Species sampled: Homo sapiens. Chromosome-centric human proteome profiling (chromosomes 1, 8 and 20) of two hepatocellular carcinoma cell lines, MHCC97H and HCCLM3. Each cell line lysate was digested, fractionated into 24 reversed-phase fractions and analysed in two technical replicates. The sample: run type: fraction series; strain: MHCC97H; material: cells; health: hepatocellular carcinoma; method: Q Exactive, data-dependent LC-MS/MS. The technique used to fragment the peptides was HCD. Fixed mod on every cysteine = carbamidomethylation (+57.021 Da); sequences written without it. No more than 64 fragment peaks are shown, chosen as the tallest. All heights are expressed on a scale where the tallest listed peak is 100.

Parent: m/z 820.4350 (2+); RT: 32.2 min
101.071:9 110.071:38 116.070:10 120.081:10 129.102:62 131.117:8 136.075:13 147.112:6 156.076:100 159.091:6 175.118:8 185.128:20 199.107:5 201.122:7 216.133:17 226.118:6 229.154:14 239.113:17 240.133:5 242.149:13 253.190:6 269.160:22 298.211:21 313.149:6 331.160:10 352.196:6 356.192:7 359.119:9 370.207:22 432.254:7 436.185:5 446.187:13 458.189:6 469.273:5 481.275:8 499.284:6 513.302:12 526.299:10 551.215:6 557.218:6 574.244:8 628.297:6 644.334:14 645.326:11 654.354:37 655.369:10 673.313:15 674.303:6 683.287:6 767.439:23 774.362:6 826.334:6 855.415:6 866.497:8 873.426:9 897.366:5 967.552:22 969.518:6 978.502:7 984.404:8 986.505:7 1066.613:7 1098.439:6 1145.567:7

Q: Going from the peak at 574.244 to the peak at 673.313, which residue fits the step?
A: The match is valine (V): gap 99.069, residue mass 99.068.

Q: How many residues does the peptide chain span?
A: It contains 16 residues.

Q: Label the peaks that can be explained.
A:
156.076  y1 +H
269.160  y2 +L
370.207  y3 +T
469.273  y4 +V
526.299  y5 +G
654.354  y7 +GA
767.439  y8 +I
866.497  y9 +V
967.552  y10 +T
1066.613  y11 +V
216.133  b2 +SK
331.160  b3 +D
446.187  b4 +D
574.244  b5 +Q
673.313  b6 +V
774.362  b7 +T
873.426  b8 +V
986.505  b9 +I
352.196  y3-H2O
199.107  b2-NH3
313.149  b3-H2O
557.218  b5-NH3
855.415  b8-H2O
201.122  internal-VT
242.149  internal-IGA
359.119  internal-DDQ
458.189  internal-DDQV
101.071  imm. Q
110.071  imm. H

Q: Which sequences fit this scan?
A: SKDDQVTVIGAGVTLH
Probability: 0.99

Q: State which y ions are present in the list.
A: y1, y2, y3, y4, y5, y7, y8, y9, y10 and y11.

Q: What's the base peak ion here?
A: The peak at m/z 156.076 is y1: the last residue (H), charge 1+.

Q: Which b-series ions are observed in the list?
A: b2, b3, b4, b5, b6, b7, b8 and b9.